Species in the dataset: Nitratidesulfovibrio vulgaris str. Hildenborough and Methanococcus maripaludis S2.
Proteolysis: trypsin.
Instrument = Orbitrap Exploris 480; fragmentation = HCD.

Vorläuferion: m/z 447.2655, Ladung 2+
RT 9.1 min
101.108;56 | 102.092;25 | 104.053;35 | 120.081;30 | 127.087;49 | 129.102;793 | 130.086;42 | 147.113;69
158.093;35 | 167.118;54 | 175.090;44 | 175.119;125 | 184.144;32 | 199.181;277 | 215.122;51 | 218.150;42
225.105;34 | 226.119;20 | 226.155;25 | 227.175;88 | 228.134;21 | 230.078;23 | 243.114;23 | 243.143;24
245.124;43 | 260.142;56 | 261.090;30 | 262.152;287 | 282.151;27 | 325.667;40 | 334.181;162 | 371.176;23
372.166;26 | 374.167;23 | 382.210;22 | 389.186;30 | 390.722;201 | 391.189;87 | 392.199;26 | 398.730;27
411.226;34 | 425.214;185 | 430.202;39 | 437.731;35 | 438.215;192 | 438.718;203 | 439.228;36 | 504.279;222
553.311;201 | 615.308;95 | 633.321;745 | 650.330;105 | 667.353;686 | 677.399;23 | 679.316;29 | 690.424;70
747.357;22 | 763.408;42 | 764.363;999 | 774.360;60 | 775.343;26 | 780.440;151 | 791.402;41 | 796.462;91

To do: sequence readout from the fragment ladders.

The precursor m/z of 447.2655 at charge 2+ translates to a neutral mass of 892.516 Da.

y ladder (C-terminus first), start = water + proton (19.018):
y1 175.119: +156.101 = R
y2 262.152: +87.033 = S
y3 425.214: +163.062 = Y
y4 553.311: +128.097 = K
y5 667.353: +114.042 = N
y6 780.440: +113.087 = L/I
Between the last y ion and the whole peptide (MH+): 113.08 = L/I

Assigned peptide LLNKYSR, theoretical mass 892.513 Da. The steps do not tell L from I, so the letters chosen there are not shown by the ladders.

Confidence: 0.98
Fragment assignments: {"K immonium": 101.11, "y1-NH3": 158.09, "y1": 175.12, "a2": 199.18, "b4-H2O²⁺": 226.16, "b2": 227.18, "y2-NH3": 245.12, "y2": 262.15, "y5-NH3²⁺": 325.67, "y5²⁺": 334.18, "y6-NH3²⁺": 382.21, "y6²⁺": 390.72, "y3": 425.21, "y4": 553.31, "y5-NH3": 650.33, "y5": 667.35, "y6-NH3": 763.41, "y6": 780.44}
Likely co-fragmented peptide: KMELESR, 2+, precursor 446.73. Ions: b2 260.14, b3 389.19, y4 504.28, y5 633.32, y6 764.36